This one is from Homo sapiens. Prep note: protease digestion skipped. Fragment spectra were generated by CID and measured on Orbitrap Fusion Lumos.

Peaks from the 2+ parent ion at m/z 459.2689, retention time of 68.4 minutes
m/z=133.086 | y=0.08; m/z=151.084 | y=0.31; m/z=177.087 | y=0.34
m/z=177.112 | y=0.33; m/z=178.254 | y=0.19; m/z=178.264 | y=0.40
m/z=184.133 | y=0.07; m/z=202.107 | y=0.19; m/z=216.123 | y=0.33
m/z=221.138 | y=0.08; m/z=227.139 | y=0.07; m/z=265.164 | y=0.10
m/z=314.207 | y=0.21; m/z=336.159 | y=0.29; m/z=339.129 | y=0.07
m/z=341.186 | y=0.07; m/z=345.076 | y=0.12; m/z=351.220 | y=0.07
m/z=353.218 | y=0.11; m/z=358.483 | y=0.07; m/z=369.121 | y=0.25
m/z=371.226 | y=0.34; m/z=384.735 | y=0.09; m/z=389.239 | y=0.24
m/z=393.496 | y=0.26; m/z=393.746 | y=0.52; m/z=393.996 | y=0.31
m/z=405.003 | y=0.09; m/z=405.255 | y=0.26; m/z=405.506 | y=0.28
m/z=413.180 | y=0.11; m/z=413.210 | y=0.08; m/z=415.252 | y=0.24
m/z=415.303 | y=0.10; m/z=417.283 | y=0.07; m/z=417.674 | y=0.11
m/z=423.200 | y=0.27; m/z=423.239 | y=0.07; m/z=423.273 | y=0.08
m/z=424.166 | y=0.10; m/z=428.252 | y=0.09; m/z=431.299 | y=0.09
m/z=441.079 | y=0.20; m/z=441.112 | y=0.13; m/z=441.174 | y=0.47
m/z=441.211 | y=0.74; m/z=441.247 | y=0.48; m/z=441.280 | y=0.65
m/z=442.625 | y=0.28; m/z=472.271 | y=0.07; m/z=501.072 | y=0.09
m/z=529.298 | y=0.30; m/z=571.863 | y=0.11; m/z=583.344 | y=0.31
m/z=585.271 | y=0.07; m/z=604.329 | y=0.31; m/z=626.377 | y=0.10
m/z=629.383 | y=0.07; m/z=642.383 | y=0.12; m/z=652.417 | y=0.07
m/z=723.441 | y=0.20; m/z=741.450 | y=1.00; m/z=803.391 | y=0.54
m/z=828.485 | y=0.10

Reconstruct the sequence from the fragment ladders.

The 2+ precursor at m/z 459.2689 corresponds to a neutral mass of 916.523 Da.

y ladder (C-terminus first), start = water + proton (19.018):
y2 177.087: +158.069 = a gap consistent with A + S, or G + T
y4 389.239: +212.152 = a gap consistent with L/I + V
y(n) 604.329: +215.090 = a gap consistent with N + T, or Q + S
From the last y ion up to MH+: 313.20 = an unresolved gap

Start at 1.007 (a proton) and follow the b series from the N-terminus:
b(n) 314.207: +313.200 = an unresolved gap
b(n) 371.226: +57.019 = G
b(n) 428.252: +57.026 = G
b(n) 529.298: +101.046 = T
b(n) 642.383: +113.085 = L/I
b(n) 741.450: +99.067 = V
b(n) 828.485: +87.035 = S
What is left from the last b ion to MH+ less water: 71.03 = A

Together the steps give (313.200 Da)GGTLVSA, with each open stretch written as its mass. L stands for leucine or isoleucine, which have the same mass.

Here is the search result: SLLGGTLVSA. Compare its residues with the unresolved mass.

- SLL: calculated 313.200, observed 313.200
Peptide mass: 916.523 Da (calculated).

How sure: 98%
Fragment annotation: y2 = 177.087; y4 = 389.239; y7 = 604.329; b3 = 314.207; b4 = 371.226; b5 = 428.252; b6 = 529.298; b7 = 642.383; b8 = 741.450; b9 = 828.485; b4-H2O = 353.218; b8-H2O = 723.441